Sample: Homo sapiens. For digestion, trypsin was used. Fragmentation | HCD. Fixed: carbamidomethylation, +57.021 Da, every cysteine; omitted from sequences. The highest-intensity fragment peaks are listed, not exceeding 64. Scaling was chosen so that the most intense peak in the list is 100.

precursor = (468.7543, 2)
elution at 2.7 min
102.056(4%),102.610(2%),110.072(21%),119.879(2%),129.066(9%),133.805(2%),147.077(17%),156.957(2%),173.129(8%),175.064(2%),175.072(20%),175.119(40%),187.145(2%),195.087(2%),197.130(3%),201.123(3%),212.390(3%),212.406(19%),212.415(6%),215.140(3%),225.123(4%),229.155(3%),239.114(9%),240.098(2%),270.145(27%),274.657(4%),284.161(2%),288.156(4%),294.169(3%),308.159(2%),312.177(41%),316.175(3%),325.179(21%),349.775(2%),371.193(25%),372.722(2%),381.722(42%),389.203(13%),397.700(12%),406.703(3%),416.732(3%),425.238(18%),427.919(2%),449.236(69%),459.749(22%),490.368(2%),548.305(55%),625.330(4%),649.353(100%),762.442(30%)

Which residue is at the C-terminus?
Residue: arginine (R).

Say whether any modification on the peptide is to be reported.
No reportable modification.

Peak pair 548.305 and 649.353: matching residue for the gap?
The match is threonine (T): gap 101.048, residue mass 101.048.

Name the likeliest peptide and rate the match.
SSLTVHHR
Reliability: near certain

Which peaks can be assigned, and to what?
110.072: immonium H, 147.077: a(2), 173.129: int SL-CO, 175.072: b(2), 175.119: y(1), 187.145: int LT-CO, 197.130: int LT-H2O, 201.123: int SL, 215.140: int LT, 270.145: b(3)-H2O, 274.657: y(4)(2+), 288.156: b(3), 294.169: y(2)-H2O, 312.177: y(2), 316.175: y(5)-H2O(2+), 325.179: y(5)(2+), 371.193: b(4)-H2O, 381.722: y(6)(2+), 389.203: b(4), 425.238: y(7)(2+), 449.236: y(3), 459.749: precursor-H2O(2+), 548.305: y(4), 625.330: b(6), 649.353: y(5), 762.442: y(6)

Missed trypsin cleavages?
No.

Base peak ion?
m/z 649.353 represents y(5), namely the last 5 residues (TVHHR), charge 1+.

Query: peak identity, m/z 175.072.
At m/z 175.072: b(2), corresponding to the first 2 residues (SS), charge 1+.

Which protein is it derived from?
Zinc finger protein 33A (ZNF33A, Q06730), residues 705 to 712 (other genes whose proteins hold it: 1).